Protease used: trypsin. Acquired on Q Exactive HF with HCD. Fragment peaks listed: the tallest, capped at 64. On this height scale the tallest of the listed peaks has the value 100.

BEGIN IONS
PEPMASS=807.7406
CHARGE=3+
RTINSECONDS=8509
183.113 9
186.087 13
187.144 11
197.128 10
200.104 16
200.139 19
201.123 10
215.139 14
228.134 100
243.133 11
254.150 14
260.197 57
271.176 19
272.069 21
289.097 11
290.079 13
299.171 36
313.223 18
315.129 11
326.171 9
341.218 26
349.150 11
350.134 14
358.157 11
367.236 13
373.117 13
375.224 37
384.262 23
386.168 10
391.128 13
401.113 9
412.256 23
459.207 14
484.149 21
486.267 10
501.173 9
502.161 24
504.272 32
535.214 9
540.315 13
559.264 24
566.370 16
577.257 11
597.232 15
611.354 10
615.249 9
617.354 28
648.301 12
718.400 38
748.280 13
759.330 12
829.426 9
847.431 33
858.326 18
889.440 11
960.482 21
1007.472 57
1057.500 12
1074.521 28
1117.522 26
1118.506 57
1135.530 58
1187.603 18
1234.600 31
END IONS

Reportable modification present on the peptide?
Yes, it carries carbamidomethylation on C15.

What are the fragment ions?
[(260.197, "y2"), (375.224, "y3"), (504.272, "y4"), (617.354, "y5"), (718.400, "y6"), (1007.472, "y8"), (1135.530, "y9"), (1234.600, "y10"), (228.134, "b3"), (341.218, "b4"), (412.256, "b5"), (540.315, "b6"), (611.354, "b7"), (889.440, "b9"), (960.482, "b10"), (1074.521, "b11"), (1187.603, "b12"), (829.426, "y7-18"), (1117.522, "y9-18"), (1118.506, "y9-17"), (559.264, "y9-18^2+"), (1057.500, "b11-17"), (200.139, "a3"), (313.223, "a4"), (384.262, "a5"), (186.087, "internal-AN"), (187.144, "internal-TL-28"), (197.128, "internal-TL-18"), (200.104, "internal-AQ"), (215.139, "internal-TL"), (243.133, "internal-LE"), (272.069, "internal-C[Carbamidomethyl]E-18"), (289.097, "internal-QC[Carbamidomethyl]"), (290.079, "internal-C[Carbamidomethyl]E"), (299.171, "internal-ANL"), (315.129, "internal-QAD"), (349.150, "internal-YAN"), (350.134, "internal-ADY"), (373.117, "internal-C[Carbamidomethyl]ET-18"), (386.168, "internal-AQAD"), (391.128, "internal-C[Carbamidomethyl]ET"), (459.207, "internal-TLED")]

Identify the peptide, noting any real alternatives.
{"GGLLAQADYANLVQC[Carbamidomethyl]ETLEDLK": "very strong"}

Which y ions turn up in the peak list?
y2, y3, y4, y5, y6, y8, y9 and y10.

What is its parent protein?
V-type proton ATPase subunit (vha-16, Q95YD5, Caenorhabditis elegans), residues 22 to 43.

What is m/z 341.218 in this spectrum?
m/z 341.218 = b4; the first 4 residues (GGLL), charge 1+.

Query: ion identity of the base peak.
m/z 228.134, ion b3, the first 3 residues (GGL), charge 1+.